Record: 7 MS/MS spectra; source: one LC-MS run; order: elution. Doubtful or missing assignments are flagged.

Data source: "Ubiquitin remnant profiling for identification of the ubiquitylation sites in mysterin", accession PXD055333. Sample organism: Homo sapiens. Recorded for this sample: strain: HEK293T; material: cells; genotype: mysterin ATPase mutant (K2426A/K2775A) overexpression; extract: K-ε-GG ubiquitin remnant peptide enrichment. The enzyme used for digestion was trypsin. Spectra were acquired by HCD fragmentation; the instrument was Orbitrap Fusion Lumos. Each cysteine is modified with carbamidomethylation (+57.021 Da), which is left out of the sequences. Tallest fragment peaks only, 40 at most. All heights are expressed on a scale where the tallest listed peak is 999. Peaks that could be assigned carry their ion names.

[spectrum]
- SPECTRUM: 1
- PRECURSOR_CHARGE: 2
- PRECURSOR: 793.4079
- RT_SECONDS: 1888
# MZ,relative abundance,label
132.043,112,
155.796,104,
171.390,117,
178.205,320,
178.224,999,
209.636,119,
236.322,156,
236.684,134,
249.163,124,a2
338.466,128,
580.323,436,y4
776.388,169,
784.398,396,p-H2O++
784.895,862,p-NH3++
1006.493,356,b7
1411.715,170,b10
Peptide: IYK(gg)TDRDKYNR
How sure: 0.60
Not ruled out: -

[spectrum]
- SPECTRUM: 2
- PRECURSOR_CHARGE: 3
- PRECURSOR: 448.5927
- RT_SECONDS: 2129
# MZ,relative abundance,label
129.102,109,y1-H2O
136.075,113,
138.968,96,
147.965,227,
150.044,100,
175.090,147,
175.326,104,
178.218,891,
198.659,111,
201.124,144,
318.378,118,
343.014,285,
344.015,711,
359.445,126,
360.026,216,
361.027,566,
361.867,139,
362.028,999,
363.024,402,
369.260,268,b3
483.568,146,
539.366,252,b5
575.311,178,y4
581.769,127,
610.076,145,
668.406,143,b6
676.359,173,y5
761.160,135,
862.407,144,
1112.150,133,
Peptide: RVLLGETGK(gg)EK
How sure: 0.85
Not ruled out: -
Mods: a diglycine remnant of ubiquitin on K9 | Cleavages seen: 4 of 10 | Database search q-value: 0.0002 | Stretches of unproven order: R1-L3, L4-G5, G8-K11

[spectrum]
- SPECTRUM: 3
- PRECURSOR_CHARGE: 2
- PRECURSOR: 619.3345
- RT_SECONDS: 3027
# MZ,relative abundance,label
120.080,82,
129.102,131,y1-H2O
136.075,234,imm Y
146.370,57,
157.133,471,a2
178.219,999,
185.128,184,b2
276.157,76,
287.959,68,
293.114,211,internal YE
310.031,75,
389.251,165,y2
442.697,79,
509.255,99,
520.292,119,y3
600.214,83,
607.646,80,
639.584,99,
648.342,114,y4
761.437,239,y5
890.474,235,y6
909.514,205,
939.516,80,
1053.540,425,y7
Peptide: AIYELQMK(gg)K
How sure: 0.98
Not ruled out: -
Mods: a diglycine remnant of ubiquitin on K8 | Cleavages seen: 6 of 8 | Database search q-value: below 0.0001 | Stretches of unproven order: A1-I2, K8-K9

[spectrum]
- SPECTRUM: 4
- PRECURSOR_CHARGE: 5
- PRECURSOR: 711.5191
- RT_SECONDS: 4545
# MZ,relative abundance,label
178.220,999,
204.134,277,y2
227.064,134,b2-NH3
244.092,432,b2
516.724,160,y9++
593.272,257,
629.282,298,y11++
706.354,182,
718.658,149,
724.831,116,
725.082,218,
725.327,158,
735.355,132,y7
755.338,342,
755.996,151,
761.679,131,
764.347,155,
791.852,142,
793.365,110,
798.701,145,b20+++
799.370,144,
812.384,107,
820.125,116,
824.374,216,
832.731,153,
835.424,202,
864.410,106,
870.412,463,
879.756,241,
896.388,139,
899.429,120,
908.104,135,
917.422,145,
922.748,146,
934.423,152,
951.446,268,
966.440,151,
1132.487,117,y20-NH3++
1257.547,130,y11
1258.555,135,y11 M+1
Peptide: DQEEGVMEK(gg)LQNGDLDHMIPQHCSSELDGK
How sure: 0.60
Not ruled out: -

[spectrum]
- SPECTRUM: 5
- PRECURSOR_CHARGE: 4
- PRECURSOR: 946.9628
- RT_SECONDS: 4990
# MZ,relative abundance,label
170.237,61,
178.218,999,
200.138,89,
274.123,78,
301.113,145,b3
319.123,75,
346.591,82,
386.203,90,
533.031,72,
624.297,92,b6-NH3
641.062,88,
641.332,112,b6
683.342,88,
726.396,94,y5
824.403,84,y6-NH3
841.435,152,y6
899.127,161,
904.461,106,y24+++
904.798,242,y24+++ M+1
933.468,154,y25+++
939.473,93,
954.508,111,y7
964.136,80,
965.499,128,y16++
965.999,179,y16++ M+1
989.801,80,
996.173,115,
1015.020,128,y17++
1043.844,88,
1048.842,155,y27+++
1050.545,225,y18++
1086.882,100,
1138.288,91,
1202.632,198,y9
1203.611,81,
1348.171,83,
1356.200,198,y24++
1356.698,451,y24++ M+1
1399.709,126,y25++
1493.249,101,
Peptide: GENINICWSPDGQTIAVGNKDDVVTFIDAK(gg)THR
How sure: 0.90
Not ruled out: -
Mods: a diglycine remnant of ubiquitin on K30 | Cleavages seen: 11 of 32 | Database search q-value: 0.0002 | Stretches of unproven order: G1-N3, I4-I6, C7-W8, P10-I15, G18-V24, T25-F26, A29-R33

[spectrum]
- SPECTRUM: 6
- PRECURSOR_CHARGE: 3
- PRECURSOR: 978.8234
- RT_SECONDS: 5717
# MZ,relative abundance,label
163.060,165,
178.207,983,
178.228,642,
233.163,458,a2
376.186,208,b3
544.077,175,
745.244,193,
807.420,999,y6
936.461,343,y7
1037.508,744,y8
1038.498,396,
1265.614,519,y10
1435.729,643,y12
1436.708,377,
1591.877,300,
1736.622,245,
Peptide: FIDPLAK(gg)EEENVGIDITEPLYMQR
How sure: 0.90
Not ruled out: -
Mods: a diglycine remnant of ubiquitin on K7 | Cleavages seen: 6 of 23 | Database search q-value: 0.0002 | Stretches of unproven order: F1-D3, P4-V12, G13-I14, D15-I16, P19-R24

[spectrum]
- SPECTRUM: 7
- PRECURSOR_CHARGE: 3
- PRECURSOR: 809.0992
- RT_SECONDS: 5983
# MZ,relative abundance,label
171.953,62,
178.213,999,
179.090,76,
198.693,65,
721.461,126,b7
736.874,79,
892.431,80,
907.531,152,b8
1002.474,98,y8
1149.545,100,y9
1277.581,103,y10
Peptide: APKPTLLWLQQFDTEYSFLK
How sure: 0.90
Not ruled out: -
Mods: none | Cleavages seen: 5 of 19 | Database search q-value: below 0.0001 | Stretches of unproven order: A1-L7, L9-Q10, D13-K20